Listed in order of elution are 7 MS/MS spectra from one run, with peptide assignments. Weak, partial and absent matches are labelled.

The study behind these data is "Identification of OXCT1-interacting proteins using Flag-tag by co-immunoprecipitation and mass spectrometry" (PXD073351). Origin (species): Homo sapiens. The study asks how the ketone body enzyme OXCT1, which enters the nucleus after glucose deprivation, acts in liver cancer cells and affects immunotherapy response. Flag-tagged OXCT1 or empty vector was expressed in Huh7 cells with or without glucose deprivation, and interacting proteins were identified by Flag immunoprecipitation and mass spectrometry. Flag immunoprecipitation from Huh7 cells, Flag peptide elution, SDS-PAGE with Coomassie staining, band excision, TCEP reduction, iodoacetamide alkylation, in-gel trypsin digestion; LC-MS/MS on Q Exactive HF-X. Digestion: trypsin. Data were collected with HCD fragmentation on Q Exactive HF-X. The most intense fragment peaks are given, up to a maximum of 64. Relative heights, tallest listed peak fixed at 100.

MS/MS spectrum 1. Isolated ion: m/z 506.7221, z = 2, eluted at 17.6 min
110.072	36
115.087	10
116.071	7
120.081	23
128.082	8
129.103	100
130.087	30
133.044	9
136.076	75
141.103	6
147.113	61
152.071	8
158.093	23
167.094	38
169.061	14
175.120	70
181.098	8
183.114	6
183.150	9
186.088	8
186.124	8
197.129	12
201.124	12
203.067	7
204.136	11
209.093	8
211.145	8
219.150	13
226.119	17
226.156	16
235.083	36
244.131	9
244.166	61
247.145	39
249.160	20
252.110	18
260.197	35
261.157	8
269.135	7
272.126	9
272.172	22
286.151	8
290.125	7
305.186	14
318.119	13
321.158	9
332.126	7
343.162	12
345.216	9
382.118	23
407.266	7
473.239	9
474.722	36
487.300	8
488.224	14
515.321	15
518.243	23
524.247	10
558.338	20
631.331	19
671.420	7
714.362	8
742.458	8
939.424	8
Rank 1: HN(-nh3)M(ox)LGGC(cam)PK
Estimated confidence: 0.65
Peaks accounted for: imm. H 110.07, y(1)-H2O 129.10, y(1)-NH3 130.09, imm. C(cam) 133.04, y(1) 147.11, y(2)-H2O 226.16, b(2) 235.08, y(2) 244.17, b(3)-CH4SO 318.12, b(3) 382.12, prec-CH4SO^2 474.72, b(5)-CH4SO 488.22, y(5) 518.24, y(6) 631.33, y(7)-CH4SO 714.36

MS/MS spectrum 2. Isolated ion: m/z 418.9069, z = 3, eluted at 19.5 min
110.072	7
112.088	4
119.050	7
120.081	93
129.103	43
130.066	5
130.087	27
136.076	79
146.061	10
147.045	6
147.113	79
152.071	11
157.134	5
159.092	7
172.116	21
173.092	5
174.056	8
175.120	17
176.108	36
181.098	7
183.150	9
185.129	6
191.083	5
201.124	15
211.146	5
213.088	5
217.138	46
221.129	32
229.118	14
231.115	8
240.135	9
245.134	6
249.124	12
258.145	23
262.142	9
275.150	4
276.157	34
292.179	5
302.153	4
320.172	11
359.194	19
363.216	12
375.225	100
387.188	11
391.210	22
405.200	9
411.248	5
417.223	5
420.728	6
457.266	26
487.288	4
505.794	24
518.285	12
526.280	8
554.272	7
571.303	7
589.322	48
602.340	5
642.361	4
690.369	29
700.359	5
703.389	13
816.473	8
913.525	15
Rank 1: MLPPLTK(cam)NQR
Estimated confidence: 0.40
Peaks accounted for: imm. R-NH3 112.09, y(1) 175.12, a(2) 217.14, b(2) 245.13, y(9)^3 375.23, y(3) 417.22, y(7)^2 457.27, y(8)^2 505.79, y(4) 602.34, y(5) 703.39, y(6) 816.47, y(7) 913.53

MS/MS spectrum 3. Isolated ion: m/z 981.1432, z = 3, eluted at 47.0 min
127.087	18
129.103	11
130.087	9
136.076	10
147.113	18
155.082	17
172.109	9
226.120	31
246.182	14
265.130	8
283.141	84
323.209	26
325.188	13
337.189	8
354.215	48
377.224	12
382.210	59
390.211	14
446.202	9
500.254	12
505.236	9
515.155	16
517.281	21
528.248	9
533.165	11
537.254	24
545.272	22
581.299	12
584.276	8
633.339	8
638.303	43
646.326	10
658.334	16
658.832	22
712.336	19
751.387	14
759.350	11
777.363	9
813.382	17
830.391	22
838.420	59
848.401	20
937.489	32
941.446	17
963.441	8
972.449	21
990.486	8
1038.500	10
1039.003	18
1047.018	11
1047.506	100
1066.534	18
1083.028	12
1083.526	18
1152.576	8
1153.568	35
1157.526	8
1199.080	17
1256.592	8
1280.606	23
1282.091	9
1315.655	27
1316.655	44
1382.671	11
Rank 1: GPQVYTMAPPKEEMTQSQ(deam)VSITC(cam)MVK
Estimated confidence: 0.98
PTMs: deamidation on Q18 and carbamidomethylation on C23
Matched intensity: 75%
Bonds covered: 18 of 25
Order not shown by the fragments: G1-P2, P9-M14, T15-Q16
Peaks accounted for: a(2) 127.09, y(1)-H2O 129.10, y(1)-NH3 130.09, imm. Y 136.08, y(1) 147.11, b(2) 155.08, int(PQ) 226.12, y(2) 246.18, b(3)-H2O 265.13, b(3) 283.14, int(PPK) 323.21, int(PQV) 325.19, a(4) 354.22, y(3) 377.22, b(4) 382.21, a(5) 517.28, b(5)-NH3 528.25, y(4) 537.25, b(5) 545.27, int(PPKEE) 581.30, y(5) 638.30, b(6) 646.33, int(PPKEEM) 712.34, y(6) 751.39, b(7)-H2O 759.35, b(7) 777.36, b(8)-H2O 830.39, y(7) 838.42, b(8) 848.40, y(8) 937.49, y(16)-H2O^2 941.45, y(18)-H2O^2 1038.50, y(18)-H2O^2 13C 1039.00, y(18)^2 1047.51, y(9) 1066.53, y(19)^2 1083.03, y(19)^2 13C 1083.53, y(10) 1153.57, y(22)^2 1280.61, y(12) 1382.67

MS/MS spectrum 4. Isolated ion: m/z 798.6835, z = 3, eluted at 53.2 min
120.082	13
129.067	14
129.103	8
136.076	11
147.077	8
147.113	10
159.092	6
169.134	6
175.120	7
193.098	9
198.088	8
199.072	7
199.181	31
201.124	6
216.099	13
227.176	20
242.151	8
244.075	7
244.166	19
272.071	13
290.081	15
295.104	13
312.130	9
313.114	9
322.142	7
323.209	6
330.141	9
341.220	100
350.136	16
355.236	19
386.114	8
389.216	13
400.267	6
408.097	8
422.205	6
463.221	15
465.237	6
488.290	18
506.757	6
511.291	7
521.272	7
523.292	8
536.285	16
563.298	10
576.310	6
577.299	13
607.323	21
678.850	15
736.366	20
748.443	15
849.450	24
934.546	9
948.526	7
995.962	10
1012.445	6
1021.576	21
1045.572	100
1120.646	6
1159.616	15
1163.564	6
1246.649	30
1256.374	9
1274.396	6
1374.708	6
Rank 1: EC(cam)NPC(cam)GC(cam)TGSEVSSVFIFPPK plus a sodium ion in place of a proton (+21.982 Da), site not determined
Estimated confidence: 0.90
Peaks accounted for: imm. F 120.08, y(1)-H2O 129.10, y(1) 147.11, y(2) 244.17, b(2)-H2O 272.07, b(2) 290.08, y(3)-H2O 323.21, y(3) 341.22, b(3)-H2O 386.11, y(4) 488.29, y(9)^2 511.29, y(6) 748.44, y(8) 934.55, y(18)^2 995.96, y(9) 1021.58, y(10) 1120.65, b(11)-H2O 1256.37, b(11) 1274.40

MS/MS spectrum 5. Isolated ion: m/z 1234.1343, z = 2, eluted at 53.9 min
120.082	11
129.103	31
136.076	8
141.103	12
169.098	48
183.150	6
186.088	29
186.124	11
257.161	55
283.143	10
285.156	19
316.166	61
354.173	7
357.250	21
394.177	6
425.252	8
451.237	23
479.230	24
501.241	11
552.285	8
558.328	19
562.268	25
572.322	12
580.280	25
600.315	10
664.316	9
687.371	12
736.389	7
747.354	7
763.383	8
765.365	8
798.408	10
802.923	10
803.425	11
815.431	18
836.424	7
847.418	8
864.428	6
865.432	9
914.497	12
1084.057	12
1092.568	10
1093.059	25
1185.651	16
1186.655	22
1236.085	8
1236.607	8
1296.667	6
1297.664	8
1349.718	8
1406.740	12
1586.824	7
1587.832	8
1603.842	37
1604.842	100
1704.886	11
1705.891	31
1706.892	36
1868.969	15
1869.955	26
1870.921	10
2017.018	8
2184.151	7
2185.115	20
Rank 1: GAGVPAFYTPTGYGTLVQEGGSPIK
Estimated confidence: 0.90
PTMs: none
Matched intensity: 45%
Bonds covered: 11 of 24
Organism: Homo sapiens
Order not shown by the fragments: G1-G3, P5-F7, P10-Y13, G14-L16, G20-S22, P23-K25
Peaks accounted for: imm. F 120.08, y(1)-H2O 129.10, imm. Y 136.08, b(3) 186.09, a(4) 257.16, b(4) 285.16, int(PAF) 316.17, y(3) 357.25, int(PAFY) 479.23, y(6) 558.33, a(7) 572.32, int(PAFYT) 580.28, b(7) 600.32, y(7) 687.37, b(8) 763.38, y(8)-NH3 798.41, y(8) 815.43, b(9) 864.43, y(9) 914.50, y(12) 1185.65, y(12) 13C 1186.66, y(16)-NH3 1586.82, y(16)-NH3 13C 1587.83, y(16) 1603.84, y(17) 1704.89

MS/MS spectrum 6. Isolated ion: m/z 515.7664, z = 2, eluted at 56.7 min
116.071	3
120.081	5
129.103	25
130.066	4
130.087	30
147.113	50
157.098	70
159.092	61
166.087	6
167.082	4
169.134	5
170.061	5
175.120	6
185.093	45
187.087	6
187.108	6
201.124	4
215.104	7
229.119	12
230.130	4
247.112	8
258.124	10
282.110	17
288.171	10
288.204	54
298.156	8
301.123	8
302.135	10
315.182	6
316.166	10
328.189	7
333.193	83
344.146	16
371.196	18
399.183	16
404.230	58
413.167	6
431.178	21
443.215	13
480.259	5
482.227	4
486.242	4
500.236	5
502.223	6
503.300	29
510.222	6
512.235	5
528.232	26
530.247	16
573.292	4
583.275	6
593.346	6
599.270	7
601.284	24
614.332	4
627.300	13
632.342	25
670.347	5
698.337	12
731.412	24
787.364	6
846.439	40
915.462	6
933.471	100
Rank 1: PSDVEVAWK
Estimated confidence: 0.99
PTMs: none
Matched intensity: 77%
Bonds covered: 8 of 8
Order not shown by the fragments: none
Peaks accounted for: y(1)-H2O 129.10, y(1)-NH3 130.09, y(1) 147.11, a(2) 157.10, imm. W 159.09, b(2)-H2O 167.08, b(2) 185.09, int(DV-CO) 187.11, int(VE-CO) 201.12, int(DV) 215.10, int(VE) 229.12, int(AW-CO) 230.13, int(AW) 258.12, b(3)-H2O 282.11, int(SDV) 302.14, y(2)-H2O 315.18, y(2)-NH3 316.17, int(VEV) 328.19, y(2) 333.19, int(DVE) 344.15, y(3) 404.23, int(SDVE) 431.18, int(DVEV) 443.22, a(5) 500.24, y(4) 503.30, b(5)-H2O 510.22, b(5) 528.23, y(5)-H2O 614.33, b(6) 627.30, y(5) 632.34, a(7) 670.35, b(7) 698.34, y(6) 731.41, y(7) 846.44, y(8)-H2O 915.46, y(8) 933.47

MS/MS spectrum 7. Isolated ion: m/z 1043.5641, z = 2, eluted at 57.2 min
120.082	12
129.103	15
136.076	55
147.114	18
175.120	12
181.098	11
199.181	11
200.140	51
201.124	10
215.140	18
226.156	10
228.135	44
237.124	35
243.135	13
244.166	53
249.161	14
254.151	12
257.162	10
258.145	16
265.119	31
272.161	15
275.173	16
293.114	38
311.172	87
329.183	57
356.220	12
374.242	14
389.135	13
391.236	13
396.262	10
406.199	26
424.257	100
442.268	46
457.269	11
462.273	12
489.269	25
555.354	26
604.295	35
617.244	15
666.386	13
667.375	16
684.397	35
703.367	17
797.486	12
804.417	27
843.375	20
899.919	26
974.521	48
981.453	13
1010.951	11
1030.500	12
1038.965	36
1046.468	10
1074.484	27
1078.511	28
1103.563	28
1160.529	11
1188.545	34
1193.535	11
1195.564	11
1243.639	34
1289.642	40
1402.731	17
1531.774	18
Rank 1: (cam)-GLTLIELWEGLTVDDVQK
Estimated confidence: 0.70
Peaks accounted for: y(1)-H2O 129.10, y(1) 147.11, a(2) 200.14, int(TV) 201.12, int(LT) 215.14, b(2) 228.14, int(IE) 243.14, int(GLT-H2O) 254.15, y(2)-H2O 257.16, y(2)-NH3 258.15, int(GLT) 272.16, y(2) 275.17, b(3)-H2O 311.17, b(3) 329.18, int(LIE) 356.22, y(3) 374.24, b(4)-H2O 424.26, b(4) 442.27, int(TLIE) 457.27, y(4) 489.27, b(5) 555.35, y(5) 604.30, b(6)-H2O 666.39, b(6) 684.40, y(6) 703.37, b(7) 797.49, y(7) 804.42, y(9) 974.52, y(10) 1103.56, y(11) 1289.64, y(12) 1402.73, y(13) 1531.77